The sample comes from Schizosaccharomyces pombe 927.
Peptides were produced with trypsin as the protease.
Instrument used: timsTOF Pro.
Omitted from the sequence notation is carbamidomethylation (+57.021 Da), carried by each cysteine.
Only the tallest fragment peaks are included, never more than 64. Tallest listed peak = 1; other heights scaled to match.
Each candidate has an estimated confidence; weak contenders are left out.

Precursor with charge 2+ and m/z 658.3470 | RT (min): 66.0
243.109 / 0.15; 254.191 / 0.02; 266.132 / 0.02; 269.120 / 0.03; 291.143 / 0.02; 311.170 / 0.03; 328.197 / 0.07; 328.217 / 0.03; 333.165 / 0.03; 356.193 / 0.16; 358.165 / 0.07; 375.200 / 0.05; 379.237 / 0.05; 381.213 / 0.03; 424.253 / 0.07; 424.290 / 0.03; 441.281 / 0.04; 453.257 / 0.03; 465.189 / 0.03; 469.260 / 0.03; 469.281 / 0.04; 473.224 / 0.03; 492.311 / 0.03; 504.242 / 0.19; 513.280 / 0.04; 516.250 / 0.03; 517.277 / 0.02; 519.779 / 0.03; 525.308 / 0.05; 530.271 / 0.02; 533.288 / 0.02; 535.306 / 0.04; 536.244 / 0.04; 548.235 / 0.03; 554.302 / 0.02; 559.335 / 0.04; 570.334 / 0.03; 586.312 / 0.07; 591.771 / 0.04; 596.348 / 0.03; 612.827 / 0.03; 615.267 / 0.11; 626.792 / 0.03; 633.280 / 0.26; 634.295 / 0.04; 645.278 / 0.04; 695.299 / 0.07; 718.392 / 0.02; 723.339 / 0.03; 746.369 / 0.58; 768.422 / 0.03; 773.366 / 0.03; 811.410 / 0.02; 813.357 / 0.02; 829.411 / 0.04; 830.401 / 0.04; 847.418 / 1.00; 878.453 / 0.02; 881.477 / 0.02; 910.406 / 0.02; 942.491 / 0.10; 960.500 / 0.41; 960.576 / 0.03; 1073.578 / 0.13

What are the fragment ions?
375.200 -> y3, 504.242 -> y4, 633.280 -> y5, 746.369 -> y6, 847.418 -> y7, 960.500 -> y8, 1073.578 -> y9, 243.109 -> b3, 356.193 -> b4, 469.281 -> b5, 829.411 -> y7-H2O, 942.491 -> y8-H2O, 328.197 -> a4, 441.281 -> a5, 473.224 -> internal TLEE

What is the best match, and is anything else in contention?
{"GANLLTLEEAER": "confident"}